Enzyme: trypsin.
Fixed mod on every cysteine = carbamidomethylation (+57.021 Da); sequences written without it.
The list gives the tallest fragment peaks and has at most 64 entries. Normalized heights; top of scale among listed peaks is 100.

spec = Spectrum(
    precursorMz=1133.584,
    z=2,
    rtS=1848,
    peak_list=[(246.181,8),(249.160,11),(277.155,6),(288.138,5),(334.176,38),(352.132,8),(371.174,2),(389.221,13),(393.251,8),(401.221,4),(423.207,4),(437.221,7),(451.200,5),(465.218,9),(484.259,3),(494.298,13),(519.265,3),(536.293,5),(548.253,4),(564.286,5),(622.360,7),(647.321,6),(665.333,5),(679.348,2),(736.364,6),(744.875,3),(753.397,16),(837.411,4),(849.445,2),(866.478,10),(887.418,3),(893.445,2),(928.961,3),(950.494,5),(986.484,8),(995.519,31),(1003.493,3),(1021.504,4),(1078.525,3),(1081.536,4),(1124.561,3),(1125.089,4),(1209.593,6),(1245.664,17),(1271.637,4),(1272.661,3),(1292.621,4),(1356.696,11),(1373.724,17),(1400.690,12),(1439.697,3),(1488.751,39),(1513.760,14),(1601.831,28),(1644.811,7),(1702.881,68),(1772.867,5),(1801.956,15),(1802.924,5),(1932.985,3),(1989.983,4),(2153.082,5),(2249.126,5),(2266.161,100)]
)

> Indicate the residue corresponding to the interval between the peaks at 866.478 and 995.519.
Here the gap is 129.041, a match for glutamate (E) with its residue mass of 129.043.

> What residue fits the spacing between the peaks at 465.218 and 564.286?
Between the peaks lies a gap of 99.068, matching valine (V), for which the residue mass is 99.068.

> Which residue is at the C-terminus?
Lysine [K].

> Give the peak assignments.
246.181: y2 +VK | 393.251: y3 +F | 494.298: y4 +T | 622.360: y5 +Q | 753.397: y6 +M | 866.478: y7 +I | 995.519: y8 +E | 1245.664: y10 +IH | 1373.724: y11 +Q | 1488.751: y12 +D | 744.875: y12++ | 1601.831: y13 +L | 1702.881: y14 +T | 1801.956: y15 +V | 1932.985: y16 +M | 2153.082: y18 +YG | 277.155: b2 +LY | 334.176: b3 +G | 465.218: b4 +M | 564.286: b5 +V | 665.333: b6 +T | 893.445: b8 +LD | 1021.504: b9 +Q | 1271.637: b11 +IH | 1400.690: b12 +E | 1513.760: b13 +I | 1644.811: b14 +M | 1772.867: b15 +Q | 736.364: y6-NH3 | 849.445: y7-NH3 | 1356.696: y11-NH3 | 647.321: b6-H2O | 1003.493: b9-H2O | 928.961: b16-NH3++ | 249.160: a2 | 437.221: a4 | 536.293: a5 | 2266.161: precursor | 288.138: internal GMV | 352.132: internal YGM | 451.200: internal YGMV

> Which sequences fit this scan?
{"LYGMVTLDQIHEIMQTFVK": "secure"}

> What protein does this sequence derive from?
3-dehydroquinate dehydratase (aroQ, Q48255, Helicobacter pylori), residues 21 to 39.

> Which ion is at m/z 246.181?
That peak, m/z 246.181, is y2: the last 2 residues (VK), charge 1+.

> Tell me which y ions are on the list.
y2, y3, y4, y5, y6, y7, y8, y10, y11, y12, y13, y14, y15, y16 and y18.